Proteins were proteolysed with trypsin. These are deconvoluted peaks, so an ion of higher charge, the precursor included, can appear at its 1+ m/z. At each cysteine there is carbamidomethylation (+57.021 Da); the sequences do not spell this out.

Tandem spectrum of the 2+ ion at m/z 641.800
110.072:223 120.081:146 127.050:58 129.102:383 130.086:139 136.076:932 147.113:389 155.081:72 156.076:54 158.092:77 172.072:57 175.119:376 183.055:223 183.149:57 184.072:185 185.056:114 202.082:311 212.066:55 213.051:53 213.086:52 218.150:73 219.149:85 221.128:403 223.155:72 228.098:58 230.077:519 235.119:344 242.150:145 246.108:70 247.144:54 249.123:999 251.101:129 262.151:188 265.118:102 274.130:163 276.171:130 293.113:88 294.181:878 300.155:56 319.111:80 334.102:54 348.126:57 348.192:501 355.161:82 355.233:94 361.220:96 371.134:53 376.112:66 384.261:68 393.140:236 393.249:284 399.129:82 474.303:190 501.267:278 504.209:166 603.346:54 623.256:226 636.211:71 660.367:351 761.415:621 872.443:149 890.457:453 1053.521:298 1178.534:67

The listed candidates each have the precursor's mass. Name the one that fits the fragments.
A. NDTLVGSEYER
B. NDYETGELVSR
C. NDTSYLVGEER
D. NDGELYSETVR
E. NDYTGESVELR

B
The b and y ions that match come to 3 for A, 11 for B, 3 for C, 3 for D and 6 for E.

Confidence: secure
Peak labels:
- 136.076: imm. Y
- 158.092: y1-NH3
- 175.119: y1
- 202.082: a2
- 212.066: b2-H2O
- 213.051: b2-NH3
- 230.077: b2
- 262.151: y2
- 300.155: internal GEL
- 361.220: y3
- 376.112: b3-NH3
- 393.140: b3
- 474.303: y4
- 603.346: y5
- 660.367: y6
- 761.415: y7
- 872.443: y8-H2O
- 890.457: y8
- 1053.521: y9